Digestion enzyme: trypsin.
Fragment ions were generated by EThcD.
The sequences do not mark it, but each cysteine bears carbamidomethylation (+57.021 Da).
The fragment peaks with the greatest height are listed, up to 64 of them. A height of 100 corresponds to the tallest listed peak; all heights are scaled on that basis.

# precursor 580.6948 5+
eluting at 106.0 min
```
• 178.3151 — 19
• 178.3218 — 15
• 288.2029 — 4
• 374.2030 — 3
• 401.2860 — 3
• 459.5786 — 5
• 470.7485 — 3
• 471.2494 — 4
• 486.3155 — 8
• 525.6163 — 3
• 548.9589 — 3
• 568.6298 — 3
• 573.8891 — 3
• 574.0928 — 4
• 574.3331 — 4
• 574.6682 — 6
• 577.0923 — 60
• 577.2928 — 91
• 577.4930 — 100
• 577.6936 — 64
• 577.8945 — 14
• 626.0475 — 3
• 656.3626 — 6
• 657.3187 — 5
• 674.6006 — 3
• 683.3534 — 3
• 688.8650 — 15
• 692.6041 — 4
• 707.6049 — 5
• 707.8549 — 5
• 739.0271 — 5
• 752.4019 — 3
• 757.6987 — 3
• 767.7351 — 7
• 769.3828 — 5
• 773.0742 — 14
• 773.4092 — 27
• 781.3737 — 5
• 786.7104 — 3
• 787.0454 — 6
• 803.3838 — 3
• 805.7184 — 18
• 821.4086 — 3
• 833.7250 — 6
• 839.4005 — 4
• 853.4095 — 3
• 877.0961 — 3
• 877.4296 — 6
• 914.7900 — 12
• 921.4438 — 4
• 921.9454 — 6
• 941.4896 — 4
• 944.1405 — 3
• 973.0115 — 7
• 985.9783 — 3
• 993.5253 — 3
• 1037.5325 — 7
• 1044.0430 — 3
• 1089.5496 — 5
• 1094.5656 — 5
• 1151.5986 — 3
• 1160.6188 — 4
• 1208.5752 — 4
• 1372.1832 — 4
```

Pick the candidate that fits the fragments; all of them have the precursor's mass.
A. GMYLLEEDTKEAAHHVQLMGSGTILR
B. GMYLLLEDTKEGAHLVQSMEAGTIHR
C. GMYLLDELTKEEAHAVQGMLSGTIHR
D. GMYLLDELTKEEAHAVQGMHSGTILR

The answer is A.

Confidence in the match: 0.98
Marked peaks: 288.2029: y2, 401.2860: y3, 486.3155: z4, 525.6163: z15 3+, 568.6298: z16 3+, 577.0923: prec-H2O 5+, 577.2928: prec-NH3 5+, 577.4930: prec-NH3 5+ isotope, 577.6936: prec-NH3 5+ 2nd isotope, 577.8945: prec-NH3 5+ 3rd isotope, 656.3626: y12 2+, 657.3187: c17 3+, 683.3534: z19 3+, 752.4019: z14 2+, 757.6987: c20 3+, 769.3828: z21 3+, 786.7104: c21 3+, 787.0454: c21 3+ isotope, 803.3838: c14 2+, 805.7184: c22 3+, 833.7250: b23 3+, 839.4005: c23 3+, 853.4095: c7, 877.0961: c24 3+, 877.4296: c24 3+ isotope, 914.7900: c25 3+, 921.4438: c16 2+, 921.9454: c16 2+ isotope